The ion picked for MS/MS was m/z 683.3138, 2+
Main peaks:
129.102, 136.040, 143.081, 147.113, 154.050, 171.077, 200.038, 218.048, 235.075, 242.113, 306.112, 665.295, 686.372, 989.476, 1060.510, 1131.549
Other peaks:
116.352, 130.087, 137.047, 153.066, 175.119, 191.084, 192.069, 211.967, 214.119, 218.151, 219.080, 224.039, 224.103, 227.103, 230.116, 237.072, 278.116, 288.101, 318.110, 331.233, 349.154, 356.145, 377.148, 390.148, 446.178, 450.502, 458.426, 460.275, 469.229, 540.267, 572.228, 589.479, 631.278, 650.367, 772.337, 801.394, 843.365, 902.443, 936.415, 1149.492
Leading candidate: SM[Oxidation]AASTDPEELAK (0.99)
PTMs: oxidation on M2
Calculated mass: 1364.6130 Da
Mass error: +0.1 ppm
Bonds covered: 10 of 12
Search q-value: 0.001
Taxon: Bacillus subtilis
Neutral mass: 1364.613 Da
Cleavage: one end was not made by the enzyme
Peak identities:
ion	m/z
y1	147.11
y2	218.15
y3	331.23
y4	460.28
y6	686.37
y7	801.39
y8	902.44
y9	989.48
y10	1060.51
y11	1131.55
b2	235.08
b3	306.11
b4	377.15
y1-H2O	129.10
y1-NH3	130.09
y12-NH3²⁺	631.28
b2-CH4SO	171.08
b3-CH4SO	242.11
b3-H2O	288.10
a3	278.12
a4	349.15
AA internal	143.08
M[Oxidation]A-CO internal	191.08
M[Oxidation]A internal	219.08
PE internal	227.10
PEE internal	356.15
PEEL internal	469.23
PEELA internal	540.27

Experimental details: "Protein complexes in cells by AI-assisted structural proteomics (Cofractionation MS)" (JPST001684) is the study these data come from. organism=Bacillus subtilis subsp. subtilis str. 168. Experimental condition: strain: 168. Digestion was done with trypsin. Measured on Q Exactive.